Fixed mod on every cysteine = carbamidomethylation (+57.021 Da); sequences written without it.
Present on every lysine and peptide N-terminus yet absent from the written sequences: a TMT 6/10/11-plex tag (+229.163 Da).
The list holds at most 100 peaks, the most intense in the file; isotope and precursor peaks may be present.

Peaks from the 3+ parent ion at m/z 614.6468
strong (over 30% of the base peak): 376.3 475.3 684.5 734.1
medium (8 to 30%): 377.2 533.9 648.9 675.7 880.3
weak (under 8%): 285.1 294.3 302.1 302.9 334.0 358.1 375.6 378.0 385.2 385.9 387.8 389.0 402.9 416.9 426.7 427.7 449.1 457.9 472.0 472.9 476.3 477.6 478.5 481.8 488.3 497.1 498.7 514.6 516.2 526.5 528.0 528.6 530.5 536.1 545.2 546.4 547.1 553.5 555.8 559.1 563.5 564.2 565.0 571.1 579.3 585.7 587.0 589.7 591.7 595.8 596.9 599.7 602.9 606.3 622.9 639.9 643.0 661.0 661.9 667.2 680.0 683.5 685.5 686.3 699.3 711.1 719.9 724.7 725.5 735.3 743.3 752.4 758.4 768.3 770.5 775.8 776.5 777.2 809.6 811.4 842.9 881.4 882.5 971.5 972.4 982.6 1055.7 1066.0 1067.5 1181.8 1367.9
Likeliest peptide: NSNMGFWDDAVK, 0.99
Modifications: only the fixed ones
Elemental formula: C76[13C]8H126N18[15N]2O24S
Calculated monoisotopic mass: 1840.9184 Da
Precursor error: +0.1 ppm
Annotated peaks:
376.3  y1
377.2  y1 M+1
475.3  y2
476.3  y2 M+1
481.8  y6 2+
533.9  b7 2+
546.4  y3
555.8  y7 2+
639.9  b9-H2O 2+
648.9  b9 2+
675.7  b10-H2O 2+ or b10-NH3 2+
684.5  b10 2+
734.1  b11 2+
776.5  y5
880.3  b6
881.4  b6 M+1

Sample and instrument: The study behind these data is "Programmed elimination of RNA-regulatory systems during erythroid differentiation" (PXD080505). Organisms in this study: Homo sapiens and Mus musculus. Conditions of this sample: material: sorted blood reticulocytes; method: TMT multiplexed, SPS-MS3 with FAIMS; fraction: BPRP fraction 06. Digestion of the proteins employed trypsin. Fragmentation used: CID. Fragments were measured at unit resolution, so match them within 0.5 m/z.